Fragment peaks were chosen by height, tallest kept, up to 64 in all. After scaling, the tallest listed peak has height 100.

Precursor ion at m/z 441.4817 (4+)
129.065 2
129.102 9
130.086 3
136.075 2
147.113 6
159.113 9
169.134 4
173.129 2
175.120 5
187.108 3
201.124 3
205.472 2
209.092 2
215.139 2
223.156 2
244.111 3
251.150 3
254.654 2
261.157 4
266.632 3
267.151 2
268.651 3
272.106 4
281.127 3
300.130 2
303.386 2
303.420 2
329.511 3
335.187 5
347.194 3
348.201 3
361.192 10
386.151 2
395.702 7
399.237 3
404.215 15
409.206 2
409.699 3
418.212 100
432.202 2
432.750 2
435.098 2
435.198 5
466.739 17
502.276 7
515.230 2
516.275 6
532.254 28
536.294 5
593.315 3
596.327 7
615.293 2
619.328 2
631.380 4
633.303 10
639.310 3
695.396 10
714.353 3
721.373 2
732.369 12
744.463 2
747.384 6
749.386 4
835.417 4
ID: RELHGQNPVVTPC[Propionamide]NK
Estimated probability: 90%
Theoretical neutral mass: 1761.8944 Da
Error: +1.8 ppm
Explained intensity: 67%
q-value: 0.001
Organism: Homo sapiens
Residues the ladder does not order: R1-L3
Matched peaks: b7++ = 418.21; y4+ = 532.25; b8++ = 466.74; y6+ = 732.37; b6++ = 361.19; y5+ = 633.30; y1-H2O+ = 129.10; b9++ = 516.28; y1+ = 147.11; b4+ = 536.29; y3+ = 435.20; internal PC[Propionamide] = 272.11; b7+ = 835.42; y2+ = 261.16; internal LH = 251.15; b7-NH3++ = 409.70; y4++ = 266.63; internal VT = 201.12; internal PC[Propionamide]-CO = 244.11; y6-H2O+ = 714.35; y1-NH3+ = 130.09; b4++ = 268.65; b5+ = 593.32; b3+ = 399.24; internal LH-CO = 223.16; b6+ = 721.37; internal PC[Propionamide]N = 386.15; y5-H2O+ = 615.29; internal VT-CO = 173.13; internal GQN = 300.13; b7-H2O++ = 409.21; y4-NH3+ = 515.23

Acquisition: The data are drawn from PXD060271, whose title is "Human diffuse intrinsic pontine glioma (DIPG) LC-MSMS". This sample is of Homo sapiens origin. For digestion, trypsin was used. These are HCD spectra acquired on Q Exactive HF.